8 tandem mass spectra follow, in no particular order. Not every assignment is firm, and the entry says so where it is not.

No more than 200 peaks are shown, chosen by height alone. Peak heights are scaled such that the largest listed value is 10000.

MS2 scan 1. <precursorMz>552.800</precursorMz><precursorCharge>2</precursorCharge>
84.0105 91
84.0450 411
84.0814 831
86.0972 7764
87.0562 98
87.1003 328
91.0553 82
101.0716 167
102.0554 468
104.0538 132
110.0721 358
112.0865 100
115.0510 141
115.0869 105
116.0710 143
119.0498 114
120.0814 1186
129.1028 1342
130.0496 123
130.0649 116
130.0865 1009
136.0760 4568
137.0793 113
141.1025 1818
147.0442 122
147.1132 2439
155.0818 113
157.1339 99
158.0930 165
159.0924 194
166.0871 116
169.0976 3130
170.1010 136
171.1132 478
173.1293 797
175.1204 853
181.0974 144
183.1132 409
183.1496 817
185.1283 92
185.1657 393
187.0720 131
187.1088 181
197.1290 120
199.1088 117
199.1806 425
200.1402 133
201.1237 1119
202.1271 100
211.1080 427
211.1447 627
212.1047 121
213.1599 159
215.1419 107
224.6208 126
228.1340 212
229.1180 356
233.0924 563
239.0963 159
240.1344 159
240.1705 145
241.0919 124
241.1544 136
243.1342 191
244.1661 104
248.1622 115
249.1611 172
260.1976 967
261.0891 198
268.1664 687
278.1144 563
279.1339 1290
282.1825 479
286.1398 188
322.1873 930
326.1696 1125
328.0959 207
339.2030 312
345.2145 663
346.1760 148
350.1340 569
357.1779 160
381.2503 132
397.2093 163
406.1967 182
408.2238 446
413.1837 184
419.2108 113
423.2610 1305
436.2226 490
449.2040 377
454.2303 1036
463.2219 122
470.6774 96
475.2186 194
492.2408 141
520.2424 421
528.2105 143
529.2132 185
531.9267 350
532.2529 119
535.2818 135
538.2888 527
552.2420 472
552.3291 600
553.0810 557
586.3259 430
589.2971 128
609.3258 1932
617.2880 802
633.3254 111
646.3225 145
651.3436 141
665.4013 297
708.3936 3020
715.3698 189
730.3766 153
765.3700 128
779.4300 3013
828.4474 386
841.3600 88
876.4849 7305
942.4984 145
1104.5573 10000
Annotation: [(86.0972, "Imm-L/I"), (876.4849, "y8"), (136.0760, "Imm-Y"), (169.0976, "int PA"), (708.3936, "y6"), (779.4300, "y7"), (147.1132, "y1"), (609.3258, "y5"), (141.1025, "int PA-CO"), (129.1028, "y1-H2O"), (423.2610, "y3"), (326.1696, "b3"), (201.1237, "a2"), (454.2303, "int PAVAD"), (130.0865, "y1-NH3"), (260.1976, "y2"), (84.0814, "Imm-K-NH3"), (183.1496, "int LP-CO"), (268.1664, "int PAV"), (211.1447, "int LP"), (350.1340, "int ADY"), (538.2888, "y4"), (282.1825, "int LPA"), (171.1132, "int AV"), (211.1080, "b2-H2O"), (449.2040, "int VADY"), (229.1180, "b2"), (87.1003, "Imm-L/I isotope"), (339.2030, "int PAVA"), (286.1398, "int VAD"), (397.2093, "b4"), (357.1779, "int AVAD"), (170.1010, "int PA isotope"), (381.2503, "int LPAV"), (187.0720, "int AD"), (463.2219, "int ADYI"), (137.0793, "Imm-Y isotope"), (202.1271, "a2 isotope")]
Suggested sequence: (fo)-SLPAVADYIK (70%); or S(fo)LPAVADYIK (20%)
Localization is not certain.
From protein: NAD-dependent protein deacetylase (SMACR_01219, A0A8S8ZNY2)
Taxon: Sordaria macrospora
Measured neutral mass: 1103.585 Da

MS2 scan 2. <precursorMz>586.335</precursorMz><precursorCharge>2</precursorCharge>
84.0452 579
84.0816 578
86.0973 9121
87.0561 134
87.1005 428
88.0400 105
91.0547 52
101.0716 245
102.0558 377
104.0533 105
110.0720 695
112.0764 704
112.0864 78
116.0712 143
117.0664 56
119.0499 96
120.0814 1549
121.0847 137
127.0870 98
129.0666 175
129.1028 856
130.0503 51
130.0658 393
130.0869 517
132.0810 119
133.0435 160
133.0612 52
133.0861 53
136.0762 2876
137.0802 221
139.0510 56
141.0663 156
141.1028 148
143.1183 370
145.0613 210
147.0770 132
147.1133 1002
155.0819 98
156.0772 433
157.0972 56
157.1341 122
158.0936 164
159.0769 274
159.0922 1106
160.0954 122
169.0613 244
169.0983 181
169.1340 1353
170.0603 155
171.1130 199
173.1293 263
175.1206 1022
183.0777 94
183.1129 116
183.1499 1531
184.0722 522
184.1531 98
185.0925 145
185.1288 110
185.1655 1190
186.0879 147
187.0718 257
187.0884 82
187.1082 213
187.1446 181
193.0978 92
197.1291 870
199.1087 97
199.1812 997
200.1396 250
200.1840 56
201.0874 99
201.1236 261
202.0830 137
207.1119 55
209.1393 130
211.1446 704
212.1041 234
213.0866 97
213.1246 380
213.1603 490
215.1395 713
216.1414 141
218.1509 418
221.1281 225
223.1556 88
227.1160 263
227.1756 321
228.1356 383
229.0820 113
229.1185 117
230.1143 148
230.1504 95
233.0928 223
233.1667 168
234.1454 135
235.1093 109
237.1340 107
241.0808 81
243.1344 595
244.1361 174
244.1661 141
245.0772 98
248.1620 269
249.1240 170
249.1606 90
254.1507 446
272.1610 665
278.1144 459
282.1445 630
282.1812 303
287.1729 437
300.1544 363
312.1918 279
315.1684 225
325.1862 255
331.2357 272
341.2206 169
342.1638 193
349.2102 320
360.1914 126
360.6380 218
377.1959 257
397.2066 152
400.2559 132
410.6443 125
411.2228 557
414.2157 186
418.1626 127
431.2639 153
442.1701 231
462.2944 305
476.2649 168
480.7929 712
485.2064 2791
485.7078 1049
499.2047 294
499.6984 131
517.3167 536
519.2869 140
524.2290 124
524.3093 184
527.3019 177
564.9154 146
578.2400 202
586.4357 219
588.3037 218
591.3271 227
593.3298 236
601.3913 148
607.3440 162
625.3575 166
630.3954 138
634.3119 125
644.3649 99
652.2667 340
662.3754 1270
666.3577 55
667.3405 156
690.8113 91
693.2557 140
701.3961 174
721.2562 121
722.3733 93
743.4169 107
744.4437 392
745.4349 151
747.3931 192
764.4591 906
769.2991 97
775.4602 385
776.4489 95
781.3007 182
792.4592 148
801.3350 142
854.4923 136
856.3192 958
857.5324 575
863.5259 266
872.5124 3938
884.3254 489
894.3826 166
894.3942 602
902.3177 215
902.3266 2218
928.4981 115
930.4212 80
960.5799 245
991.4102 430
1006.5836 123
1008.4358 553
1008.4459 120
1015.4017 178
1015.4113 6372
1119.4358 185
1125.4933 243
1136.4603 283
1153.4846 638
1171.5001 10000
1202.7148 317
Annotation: [(86.0973, "Imm-L/I"), (872.5124, "y8"), (662.3754, "y6"), (147.1133, "y1"), (129.1028, "y1-H2O"), (272.1610, "a3"), (282.1445, "b3-H2O"), (84.0452, "Imm-E-H2O"), (84.0816, "Imm-K-NH3"), (411.2228, "int PIAE"), (130.0869, "y1-NH3"), (87.1005, "Imm-L/I isotope"), (775.4602, "y7"), (102.0558, "Imm-E"), (300.1544, "b3"), (349.2102, "y3"), (462.2944, "y4"), (282.1812, "int PIA"), (159.0769, "a2"), (248.1620, "y2"), (187.0718, "b2"), (169.0613, "b2-H2O"), (524.3093, "int PIAEL"), (625.3575, "int PIAELT"), (397.2066, "b4"), (644.3649, "y6-H2O"), (230.1504, "y2-H2O")]
Suggested sequence: GT(fo)IPIAELTTK (40%); or (fo)-GTIPIAELTTK (30%); or none of these (30%)
Localization is not certain.
Measured neutral mass: 1170.655 Da

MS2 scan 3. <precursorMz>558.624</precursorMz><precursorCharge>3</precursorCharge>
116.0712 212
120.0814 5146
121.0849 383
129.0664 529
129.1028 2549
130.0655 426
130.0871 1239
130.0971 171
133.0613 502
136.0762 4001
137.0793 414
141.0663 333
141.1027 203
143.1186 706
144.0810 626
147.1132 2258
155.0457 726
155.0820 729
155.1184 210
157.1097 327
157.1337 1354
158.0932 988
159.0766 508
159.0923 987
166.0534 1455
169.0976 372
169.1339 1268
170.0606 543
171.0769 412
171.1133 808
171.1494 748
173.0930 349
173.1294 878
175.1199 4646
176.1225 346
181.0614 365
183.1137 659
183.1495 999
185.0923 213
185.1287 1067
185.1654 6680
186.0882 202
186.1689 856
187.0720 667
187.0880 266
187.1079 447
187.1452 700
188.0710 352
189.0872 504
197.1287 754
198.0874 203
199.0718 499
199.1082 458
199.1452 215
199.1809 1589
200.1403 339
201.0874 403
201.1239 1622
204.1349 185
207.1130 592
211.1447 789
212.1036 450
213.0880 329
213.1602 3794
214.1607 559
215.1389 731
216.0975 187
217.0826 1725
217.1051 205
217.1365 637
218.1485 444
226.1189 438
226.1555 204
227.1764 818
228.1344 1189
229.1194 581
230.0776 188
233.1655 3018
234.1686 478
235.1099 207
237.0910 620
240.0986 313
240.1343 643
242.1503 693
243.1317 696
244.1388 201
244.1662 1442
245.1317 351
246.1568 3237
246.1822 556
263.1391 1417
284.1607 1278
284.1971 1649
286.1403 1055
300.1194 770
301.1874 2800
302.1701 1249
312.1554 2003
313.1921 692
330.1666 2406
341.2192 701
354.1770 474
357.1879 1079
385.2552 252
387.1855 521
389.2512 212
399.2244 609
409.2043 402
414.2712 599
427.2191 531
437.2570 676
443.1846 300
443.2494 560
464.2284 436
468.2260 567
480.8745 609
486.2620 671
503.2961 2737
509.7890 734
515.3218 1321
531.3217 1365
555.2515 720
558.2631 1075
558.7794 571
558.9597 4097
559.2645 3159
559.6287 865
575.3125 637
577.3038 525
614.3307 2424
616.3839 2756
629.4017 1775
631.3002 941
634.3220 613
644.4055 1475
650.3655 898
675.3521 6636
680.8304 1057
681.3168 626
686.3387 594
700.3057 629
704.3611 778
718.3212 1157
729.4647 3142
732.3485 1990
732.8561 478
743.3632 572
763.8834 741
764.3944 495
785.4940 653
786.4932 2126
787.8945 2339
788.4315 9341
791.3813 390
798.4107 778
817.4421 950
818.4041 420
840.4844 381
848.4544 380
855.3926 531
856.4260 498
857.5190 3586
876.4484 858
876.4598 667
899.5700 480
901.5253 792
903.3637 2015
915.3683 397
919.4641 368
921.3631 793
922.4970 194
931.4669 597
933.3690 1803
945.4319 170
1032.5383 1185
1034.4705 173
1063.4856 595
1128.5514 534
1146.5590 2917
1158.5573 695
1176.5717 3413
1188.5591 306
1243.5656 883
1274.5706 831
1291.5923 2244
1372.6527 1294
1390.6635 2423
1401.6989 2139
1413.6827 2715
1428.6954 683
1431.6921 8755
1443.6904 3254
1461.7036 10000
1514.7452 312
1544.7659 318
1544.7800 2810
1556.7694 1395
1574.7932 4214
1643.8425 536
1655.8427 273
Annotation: [(1461.7036, "y14"), (185.1654, "a2"), (175.1199, "y1"), (1574.7932, "y15"), (213.1602, "b2"), (1443.6904, "y14-H2O"), (246.1568, "y2"), (614.3307, "y6"), (1390.6635, "y13"), (787.8945, "y15++"), (1291.5923, "y12"), (284.1971, "b3"), (1556.7694, "y15-H2O"), (1372.6527, "y13-H2O"), (357.1879, "y3-H2O"), (158.0932, "y1-NH3"), (876.4484, "b8"), (186.1689, "a2 isotope"), (1274.5706, "y12-NH3"), (798.4107, "y8"), (341.2192, "int LLN"), (1428.6954, "b14"), (240.1343, "int PAA"), (464.2284, "y13+++"), (848.4544, "a8"), (176.1225, "y1 isotope"), (157.1097, "y1-H2O")]
Suggested sequence: VLAVDLLNPSPAAEAR, carrying a calcium ion in place of two protons (+37.947 Da) at an undetermined site (90%)
From protein: 40S ribosomal protein S27 (SMACR_01302, A0A8S8ZXK5)
Taxon: Sordaria macrospora
Measured neutral mass: 1672.850 Da

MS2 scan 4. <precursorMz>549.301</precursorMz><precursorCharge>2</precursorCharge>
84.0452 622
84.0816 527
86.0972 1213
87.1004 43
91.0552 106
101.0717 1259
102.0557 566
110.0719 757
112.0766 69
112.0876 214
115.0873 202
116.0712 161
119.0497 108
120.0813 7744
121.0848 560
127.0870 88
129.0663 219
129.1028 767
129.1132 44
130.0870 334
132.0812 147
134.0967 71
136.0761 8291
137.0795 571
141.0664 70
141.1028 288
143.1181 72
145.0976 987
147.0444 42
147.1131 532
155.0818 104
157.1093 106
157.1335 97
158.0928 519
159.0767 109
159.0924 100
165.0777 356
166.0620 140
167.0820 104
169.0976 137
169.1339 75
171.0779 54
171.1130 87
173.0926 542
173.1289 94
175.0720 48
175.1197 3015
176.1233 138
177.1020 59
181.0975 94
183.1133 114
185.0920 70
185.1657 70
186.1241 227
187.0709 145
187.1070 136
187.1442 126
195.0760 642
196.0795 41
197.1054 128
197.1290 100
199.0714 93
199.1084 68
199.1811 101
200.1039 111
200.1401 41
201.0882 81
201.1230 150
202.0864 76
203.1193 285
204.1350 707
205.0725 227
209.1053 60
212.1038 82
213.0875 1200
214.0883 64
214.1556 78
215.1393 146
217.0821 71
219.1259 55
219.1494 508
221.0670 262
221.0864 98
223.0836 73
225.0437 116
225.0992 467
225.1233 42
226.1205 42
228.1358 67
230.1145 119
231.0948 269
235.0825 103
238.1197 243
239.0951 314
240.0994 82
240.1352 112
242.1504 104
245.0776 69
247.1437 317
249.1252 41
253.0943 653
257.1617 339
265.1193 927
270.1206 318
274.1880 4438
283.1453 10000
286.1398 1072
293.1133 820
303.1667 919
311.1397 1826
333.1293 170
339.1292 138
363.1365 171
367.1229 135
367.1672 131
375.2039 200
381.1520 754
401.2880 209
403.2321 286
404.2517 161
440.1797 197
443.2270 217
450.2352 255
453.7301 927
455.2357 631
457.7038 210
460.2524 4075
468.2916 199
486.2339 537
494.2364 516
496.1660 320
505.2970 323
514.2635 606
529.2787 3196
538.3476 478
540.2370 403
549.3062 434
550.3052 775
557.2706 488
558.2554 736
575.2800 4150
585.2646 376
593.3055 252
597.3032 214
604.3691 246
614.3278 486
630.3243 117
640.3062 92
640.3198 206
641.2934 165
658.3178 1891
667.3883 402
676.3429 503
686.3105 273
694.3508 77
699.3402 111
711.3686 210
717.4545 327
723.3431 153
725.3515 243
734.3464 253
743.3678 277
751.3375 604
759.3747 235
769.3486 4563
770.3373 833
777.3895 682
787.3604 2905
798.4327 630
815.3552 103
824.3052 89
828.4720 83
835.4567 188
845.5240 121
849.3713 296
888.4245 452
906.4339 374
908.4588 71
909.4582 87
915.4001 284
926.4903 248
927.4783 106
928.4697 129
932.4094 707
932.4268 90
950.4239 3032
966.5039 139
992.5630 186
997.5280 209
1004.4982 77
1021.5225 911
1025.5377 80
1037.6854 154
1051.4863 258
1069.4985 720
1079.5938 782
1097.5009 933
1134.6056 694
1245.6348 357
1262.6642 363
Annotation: [(101.0717, "Imm-Q"), (86.0972, "Imm-L/I"), (129.1028, "y1-H2O"), (110.0719, "Imm-H"), (381.1520, "b3"), (204.1350, "y2"), (253.0943, "b2"), (84.0452, "Imm-Q-NH3"), (147.1131, "y1"), (84.0816, "Imm-K-NH3"), (494.2364, "b4"), (676.3429, "b6-H2O"), (225.0992, "a2"), (549.3062, "parent++"), (130.0870, "y1-NH3"), (717.4545, "y7"), (505.2970, "y5"), (593.3055, "b5"), (604.3691, "y6"), (186.1241, "y2-H2O"), (404.2517, "y4"), (187.1070, "y2-NH3"), (235.0825, "b2-H2O"), (694.3508, "b6"), (87.1004, "Imm-L/I isotope")]
Suggested sequence: (fo)-SHQLVTVTGK (30%); or S(fo)HQLVTVTGK (10%); or none of these (60%)
Localization is not certain.
Measured neutral mass: 1096.587 Da

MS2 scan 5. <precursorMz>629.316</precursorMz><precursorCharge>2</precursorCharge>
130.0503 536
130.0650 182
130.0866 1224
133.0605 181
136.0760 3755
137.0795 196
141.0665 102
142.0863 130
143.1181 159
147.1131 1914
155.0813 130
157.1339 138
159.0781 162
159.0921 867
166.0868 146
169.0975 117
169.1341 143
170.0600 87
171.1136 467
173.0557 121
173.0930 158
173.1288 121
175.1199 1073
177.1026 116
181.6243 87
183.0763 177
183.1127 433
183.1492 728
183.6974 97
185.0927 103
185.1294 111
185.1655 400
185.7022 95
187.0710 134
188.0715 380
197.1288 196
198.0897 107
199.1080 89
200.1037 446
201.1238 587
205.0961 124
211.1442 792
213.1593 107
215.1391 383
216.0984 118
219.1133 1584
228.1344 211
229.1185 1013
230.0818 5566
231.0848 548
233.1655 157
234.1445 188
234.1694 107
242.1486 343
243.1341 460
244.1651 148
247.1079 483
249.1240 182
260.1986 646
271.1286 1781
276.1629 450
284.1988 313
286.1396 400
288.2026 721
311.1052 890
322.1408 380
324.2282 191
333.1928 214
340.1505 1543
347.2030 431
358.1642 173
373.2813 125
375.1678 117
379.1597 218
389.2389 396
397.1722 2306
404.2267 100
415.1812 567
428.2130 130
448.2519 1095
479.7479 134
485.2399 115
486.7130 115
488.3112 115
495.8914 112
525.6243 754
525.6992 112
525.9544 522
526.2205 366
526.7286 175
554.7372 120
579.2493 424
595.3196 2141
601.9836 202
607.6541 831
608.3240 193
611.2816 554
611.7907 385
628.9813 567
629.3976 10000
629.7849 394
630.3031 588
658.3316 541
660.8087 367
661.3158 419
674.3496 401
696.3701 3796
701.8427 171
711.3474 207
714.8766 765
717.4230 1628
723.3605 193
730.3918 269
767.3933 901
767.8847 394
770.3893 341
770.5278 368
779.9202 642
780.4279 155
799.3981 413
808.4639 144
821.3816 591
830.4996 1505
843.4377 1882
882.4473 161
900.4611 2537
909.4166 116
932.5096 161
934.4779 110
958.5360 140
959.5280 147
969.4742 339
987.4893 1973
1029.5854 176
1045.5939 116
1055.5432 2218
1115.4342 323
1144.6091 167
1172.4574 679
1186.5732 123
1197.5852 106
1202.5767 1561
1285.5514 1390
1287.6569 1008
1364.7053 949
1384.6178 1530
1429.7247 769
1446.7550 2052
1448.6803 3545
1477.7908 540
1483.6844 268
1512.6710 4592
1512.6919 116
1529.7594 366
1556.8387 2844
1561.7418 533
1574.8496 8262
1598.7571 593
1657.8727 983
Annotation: [(696.3701, "y6"), (900.4611, "y8"), (397.1722, "b4-H2O"), (595.3196, "y5"), (987.4893, "y9"), (843.4377, "y7"), (271.1286, "b2"), (340.1505, "b3-H2O"), (448.2519, "y4"), (175.1199, "y1"), (415.1812, "b4"), (243.1341, "a2"), (276.1629, "y2"), (347.2030, "y3"), (969.4742, "y9-H2O"), (358.1642, "b3"), (882.4473, "y8-H2O"), (142.0863, "b1"), (485.2399, "y9-H2O++")]
Suggested sequence: (fo)-LESGFTFTATR (85%); or none of these (15%)
Molecular formula: C56H84N14O19
Bond coverage: 10 of 10
From protein: BPL/LPL catalytic domain-containing protein (SMACR_00725, A0A8S9A2F1)
Taxon: Sordaria macrospora
Measured neutral mass: 1256.617 Da
Order not shown by the fragments: none

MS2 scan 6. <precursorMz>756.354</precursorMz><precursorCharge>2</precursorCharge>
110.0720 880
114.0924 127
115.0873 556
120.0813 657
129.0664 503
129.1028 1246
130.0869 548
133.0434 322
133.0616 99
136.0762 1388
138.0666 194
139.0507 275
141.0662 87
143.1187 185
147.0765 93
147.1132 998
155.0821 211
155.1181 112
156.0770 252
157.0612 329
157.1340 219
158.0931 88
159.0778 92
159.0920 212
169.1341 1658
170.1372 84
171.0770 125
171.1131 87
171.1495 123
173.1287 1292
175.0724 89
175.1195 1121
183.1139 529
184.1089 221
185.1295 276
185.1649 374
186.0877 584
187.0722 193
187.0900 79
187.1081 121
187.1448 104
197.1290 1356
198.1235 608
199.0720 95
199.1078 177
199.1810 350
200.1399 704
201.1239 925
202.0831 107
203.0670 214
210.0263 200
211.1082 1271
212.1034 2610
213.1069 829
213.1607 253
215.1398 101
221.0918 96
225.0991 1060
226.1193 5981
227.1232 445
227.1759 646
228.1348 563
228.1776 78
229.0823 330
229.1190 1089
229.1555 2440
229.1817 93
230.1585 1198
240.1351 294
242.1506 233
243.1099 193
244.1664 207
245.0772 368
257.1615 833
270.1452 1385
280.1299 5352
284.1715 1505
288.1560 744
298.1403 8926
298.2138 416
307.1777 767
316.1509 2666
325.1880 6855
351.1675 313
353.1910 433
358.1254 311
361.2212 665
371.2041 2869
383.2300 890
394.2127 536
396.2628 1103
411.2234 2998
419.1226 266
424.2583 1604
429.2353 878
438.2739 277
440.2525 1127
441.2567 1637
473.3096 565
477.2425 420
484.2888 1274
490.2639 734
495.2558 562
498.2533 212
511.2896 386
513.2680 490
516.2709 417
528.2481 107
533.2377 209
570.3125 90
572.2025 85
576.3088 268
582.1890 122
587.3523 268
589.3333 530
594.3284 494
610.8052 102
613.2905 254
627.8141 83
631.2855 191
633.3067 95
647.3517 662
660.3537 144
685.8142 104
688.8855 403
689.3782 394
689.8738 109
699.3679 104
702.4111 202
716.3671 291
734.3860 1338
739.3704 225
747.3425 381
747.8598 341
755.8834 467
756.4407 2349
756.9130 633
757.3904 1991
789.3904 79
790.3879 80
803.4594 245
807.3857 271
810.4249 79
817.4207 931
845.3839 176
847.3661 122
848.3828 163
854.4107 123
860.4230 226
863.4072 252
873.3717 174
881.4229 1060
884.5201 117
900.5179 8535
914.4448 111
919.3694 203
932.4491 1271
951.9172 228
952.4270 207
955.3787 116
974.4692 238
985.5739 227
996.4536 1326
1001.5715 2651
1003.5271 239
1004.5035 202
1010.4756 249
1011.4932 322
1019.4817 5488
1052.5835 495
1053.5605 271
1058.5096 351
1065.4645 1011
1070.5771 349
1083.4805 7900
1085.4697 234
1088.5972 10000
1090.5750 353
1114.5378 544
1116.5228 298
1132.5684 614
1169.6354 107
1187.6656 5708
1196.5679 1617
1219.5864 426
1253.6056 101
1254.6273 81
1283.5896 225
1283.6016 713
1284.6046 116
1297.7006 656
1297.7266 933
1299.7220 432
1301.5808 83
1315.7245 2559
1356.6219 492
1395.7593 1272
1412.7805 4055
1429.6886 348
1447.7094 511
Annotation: [(298.1403, "b3-H2O"), (1083.4805, "y9"), (1019.4817, "y9-CH4SO"), (411.2234, "b4-H2O"), (371.2041, "y3"), (316.1509, "b3"), (1196.5679, "y10"), (284.1715, "y2"), (136.0762, "Imm-Y"), (734.3860, "y6"), (996.4536, "y8"), (484.2888, "y4"), (211.1082, "b2-H2O"), (932.4491, "y8-CH4SO"), (129.1028, "y1-H2O"), (229.1190, "b2"), (881.4229, "y7"), (1065.4645, "y9-H2O"), (147.1132, "y1"), (817.4207, "y7-CH4SO"), (201.1239, "a2"), (110.0720, "Imm-H"), (429.2353, "b4"), (288.1560, "a3"), (1283.6016, "y11"), (647.3517, "y5"), (1132.5684, "y10-CH4SO"), (130.0869, "y1-NH3"), (353.1910, "y3-H2O"), (516.2709, "b5"), (716.3671, "y6-H2O"), (613.2905, "b6-H2O"), (863.4072, "y7-H2O"), (498.2533, "b5-H2O"), (533.2377, "y9-H2O++"), (114.0924, "a1"), (1284.6046, "y11 isotope"), (685.8142, "y12++")]
Suggested sequence: (fo)-ISSISDM(ox)SYLSHK (85%); or IS(fo)SISDM(ox)SYLSHK (5%)
Localization is not certain.
Molecular formula: C64H102N16O24S
Bond coverage: 12 of 12
From protein: Biotin carboxylase (SMACR_09567, A0A8S8ZG96)
Taxon: Sordaria macrospora
Measured neutral mass: 1510.693 Da
Order not shown by the fragments: none

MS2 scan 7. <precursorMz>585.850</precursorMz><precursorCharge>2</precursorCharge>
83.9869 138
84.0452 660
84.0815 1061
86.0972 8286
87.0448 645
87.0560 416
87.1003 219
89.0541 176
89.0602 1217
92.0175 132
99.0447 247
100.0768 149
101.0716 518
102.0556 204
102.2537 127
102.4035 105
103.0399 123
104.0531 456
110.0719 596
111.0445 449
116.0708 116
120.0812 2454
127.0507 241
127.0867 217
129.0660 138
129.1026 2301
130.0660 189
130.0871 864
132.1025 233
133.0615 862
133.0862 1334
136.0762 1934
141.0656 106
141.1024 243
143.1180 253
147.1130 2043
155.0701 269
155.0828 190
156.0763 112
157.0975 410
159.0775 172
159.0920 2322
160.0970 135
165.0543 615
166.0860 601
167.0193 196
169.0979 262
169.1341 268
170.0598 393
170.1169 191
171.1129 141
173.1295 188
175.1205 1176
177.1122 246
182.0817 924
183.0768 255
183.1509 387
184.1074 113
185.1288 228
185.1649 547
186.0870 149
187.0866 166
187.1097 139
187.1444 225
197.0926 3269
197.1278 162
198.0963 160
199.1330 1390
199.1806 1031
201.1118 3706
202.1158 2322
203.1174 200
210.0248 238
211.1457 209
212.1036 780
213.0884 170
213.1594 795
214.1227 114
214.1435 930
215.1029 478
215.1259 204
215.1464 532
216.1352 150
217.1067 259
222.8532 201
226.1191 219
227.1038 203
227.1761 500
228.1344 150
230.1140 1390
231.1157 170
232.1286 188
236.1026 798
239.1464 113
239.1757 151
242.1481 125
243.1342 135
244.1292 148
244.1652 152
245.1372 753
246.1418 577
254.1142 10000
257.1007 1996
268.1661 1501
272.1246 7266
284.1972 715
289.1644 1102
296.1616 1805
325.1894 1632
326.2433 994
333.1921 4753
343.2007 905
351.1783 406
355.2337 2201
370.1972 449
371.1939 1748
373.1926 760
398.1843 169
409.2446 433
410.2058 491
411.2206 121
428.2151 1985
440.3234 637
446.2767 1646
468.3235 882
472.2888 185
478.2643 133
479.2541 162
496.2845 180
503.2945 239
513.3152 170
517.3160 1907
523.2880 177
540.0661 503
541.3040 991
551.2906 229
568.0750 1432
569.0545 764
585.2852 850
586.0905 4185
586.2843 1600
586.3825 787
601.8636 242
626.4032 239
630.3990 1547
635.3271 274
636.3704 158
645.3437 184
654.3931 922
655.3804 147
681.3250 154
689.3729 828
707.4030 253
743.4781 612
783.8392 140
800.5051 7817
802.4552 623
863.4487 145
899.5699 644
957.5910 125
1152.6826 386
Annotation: [(254.1142, "b3-H2O"), (86.0972, "Imm-L/I"), (800.5051, "y7"), (272.1246, "b3"), (333.1921, "y2"), (197.0926, "b2-H2O"), (159.0920, "Imm-W"), (129.1026, "y1-H2O"), (355.2337, "int GLLA"), (147.1130, "y1"), (428.2151, "b5"), (517.3160, "y4"), (371.1939, "b4"), (446.2767, "y3"), (630.3990, "y5"), (84.0815, "Imm-K-NH3"), (199.1806, "int LL-CO"), (541.3040, "b6"), (343.2007, "a4"), (130.0871, "y1-NH3"), (284.1972, "int GLL"), (899.5699, "y8"), (743.4781, "y6"), (227.1761, "int LL"), (410.2058, "b5-H2O"), (215.1029, "b2"), (157.0975, "int GV"), (143.1180, "int GL-CO"), (185.1288, "int LA"), (87.1003, "Imm-L/I isotope"), (523.2880, "b6-H2O"), (513.3152, "y10-H2O++"), (198.0963, "b2-H2O isotope"), (636.3704, "b7-H2O"), (100.0768, "a1"), (244.1292, "a3"), (171.1129, "int GL"), (187.1097, "a2"), (160.0970, "Imm-W isotope")]
Suggested sequence: (fo)-VSGVGLLALWK (85%); or none of these (15%)
Molecular formula: C56H91N13O14
Bond coverage: 9 of 10
From protein: 40S ribosomal protein S23 (SMACR_02312, A0A8S8ZYY4)
Taxon: Sordaria macrospora
Measured neutral mass: 1169.685 Da
Order not shown by the fragments: V1-S2

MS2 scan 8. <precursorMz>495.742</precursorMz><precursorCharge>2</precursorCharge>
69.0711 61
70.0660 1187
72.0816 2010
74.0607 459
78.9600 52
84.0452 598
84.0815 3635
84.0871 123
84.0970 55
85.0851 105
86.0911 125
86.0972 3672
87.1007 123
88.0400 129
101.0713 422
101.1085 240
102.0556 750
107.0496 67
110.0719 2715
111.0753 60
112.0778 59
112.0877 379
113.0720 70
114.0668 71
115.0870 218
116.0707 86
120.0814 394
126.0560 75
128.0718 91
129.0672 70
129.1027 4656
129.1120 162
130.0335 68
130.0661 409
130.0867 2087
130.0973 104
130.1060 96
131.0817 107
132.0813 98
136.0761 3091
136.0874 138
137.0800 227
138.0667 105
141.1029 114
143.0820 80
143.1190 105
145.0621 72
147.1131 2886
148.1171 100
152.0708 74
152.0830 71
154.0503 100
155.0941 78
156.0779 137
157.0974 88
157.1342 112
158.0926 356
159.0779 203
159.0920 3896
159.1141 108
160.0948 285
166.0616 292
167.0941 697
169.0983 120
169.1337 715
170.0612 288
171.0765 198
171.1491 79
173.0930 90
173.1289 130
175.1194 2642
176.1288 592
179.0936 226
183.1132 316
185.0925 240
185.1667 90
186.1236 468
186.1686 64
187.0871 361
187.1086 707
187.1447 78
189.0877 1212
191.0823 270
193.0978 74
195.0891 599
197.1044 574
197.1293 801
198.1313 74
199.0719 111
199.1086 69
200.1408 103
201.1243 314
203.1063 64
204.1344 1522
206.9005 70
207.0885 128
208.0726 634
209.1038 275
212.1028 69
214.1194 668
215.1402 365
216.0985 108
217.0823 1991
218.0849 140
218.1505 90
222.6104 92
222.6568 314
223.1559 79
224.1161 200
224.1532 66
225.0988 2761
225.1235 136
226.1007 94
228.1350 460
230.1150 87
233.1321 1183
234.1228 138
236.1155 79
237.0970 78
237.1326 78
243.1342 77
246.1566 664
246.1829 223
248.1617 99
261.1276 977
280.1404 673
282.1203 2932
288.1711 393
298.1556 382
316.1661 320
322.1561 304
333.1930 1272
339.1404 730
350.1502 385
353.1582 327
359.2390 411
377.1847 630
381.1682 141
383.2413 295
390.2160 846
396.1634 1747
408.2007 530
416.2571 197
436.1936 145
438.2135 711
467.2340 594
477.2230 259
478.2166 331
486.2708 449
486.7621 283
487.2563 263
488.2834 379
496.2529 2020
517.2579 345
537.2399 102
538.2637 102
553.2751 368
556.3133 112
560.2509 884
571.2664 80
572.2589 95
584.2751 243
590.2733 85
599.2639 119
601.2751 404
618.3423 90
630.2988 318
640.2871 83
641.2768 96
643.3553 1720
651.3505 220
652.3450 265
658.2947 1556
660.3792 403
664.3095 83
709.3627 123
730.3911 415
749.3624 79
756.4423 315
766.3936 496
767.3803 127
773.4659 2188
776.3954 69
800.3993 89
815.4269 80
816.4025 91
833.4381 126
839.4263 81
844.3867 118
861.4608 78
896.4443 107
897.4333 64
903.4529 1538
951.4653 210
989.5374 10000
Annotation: -
Suggested sequence: unidentified
Measured neutral mass: 989.469 Da

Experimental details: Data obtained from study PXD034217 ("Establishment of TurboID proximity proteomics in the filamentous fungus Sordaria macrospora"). Source organism: Sordaria macrospora. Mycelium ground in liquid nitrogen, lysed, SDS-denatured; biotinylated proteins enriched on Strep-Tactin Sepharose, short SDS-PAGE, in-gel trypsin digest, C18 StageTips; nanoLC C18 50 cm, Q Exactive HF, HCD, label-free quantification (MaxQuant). Digestion: trypsin. Acquisition was done on Q Exactive HF. Fragment peaks have been charge-reduced to 1+ wherever their charge could be determined.